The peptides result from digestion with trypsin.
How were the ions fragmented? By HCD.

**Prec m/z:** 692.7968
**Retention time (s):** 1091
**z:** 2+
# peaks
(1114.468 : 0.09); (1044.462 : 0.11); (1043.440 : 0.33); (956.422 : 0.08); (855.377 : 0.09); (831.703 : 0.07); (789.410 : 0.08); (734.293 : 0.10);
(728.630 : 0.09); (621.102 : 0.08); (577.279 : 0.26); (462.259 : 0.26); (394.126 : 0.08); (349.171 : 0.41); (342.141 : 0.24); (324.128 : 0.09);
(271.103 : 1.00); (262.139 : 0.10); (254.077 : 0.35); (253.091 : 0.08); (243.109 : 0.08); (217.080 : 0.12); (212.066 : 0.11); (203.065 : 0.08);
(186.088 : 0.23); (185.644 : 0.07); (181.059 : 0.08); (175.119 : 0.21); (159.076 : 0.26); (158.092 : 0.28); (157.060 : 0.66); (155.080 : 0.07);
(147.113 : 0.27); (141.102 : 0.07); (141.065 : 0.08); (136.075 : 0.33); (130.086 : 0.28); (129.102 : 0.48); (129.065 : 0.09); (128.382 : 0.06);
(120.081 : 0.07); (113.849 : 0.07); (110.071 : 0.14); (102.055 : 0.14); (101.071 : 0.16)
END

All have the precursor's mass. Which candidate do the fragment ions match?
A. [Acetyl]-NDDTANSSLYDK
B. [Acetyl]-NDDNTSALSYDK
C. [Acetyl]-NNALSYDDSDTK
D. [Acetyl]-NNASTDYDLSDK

D, namely [Acetyl]-NNASTDYDLSDK. b and y ions matched: 3 for A, 3 for B, 6 for C and 12 for D.

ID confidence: near certain
Peak identities: 147.113 y1 +K | 262.139 y2 +D | 349.171 y3 +S | 462.259 y4 +L | 577.279 y5 +D | 855.377 y7 +DY | 956.422 y8 +T | 1043.440 y9 +S | 1114.468 y10 +A | 157.060 b1 +[Acetyl]-N | 271.103 b2 +N | 342.141 b3 +A | 129.102 y1-H2O | 130.086 y1-NH3 | 253.091 b2-H2O | 254.077 b2-NH3 | 324.128 b3-H2O | 129.065 a1 | 243.109 a2 | 141.065 AS-H2O internal | 158.092 NA-CO internal | 159.076 AS internal | 186.088 NA internal | 203.065 SD internal | 217.080 TD internal | 394.126 DYD internal | 136.075 Imm-Y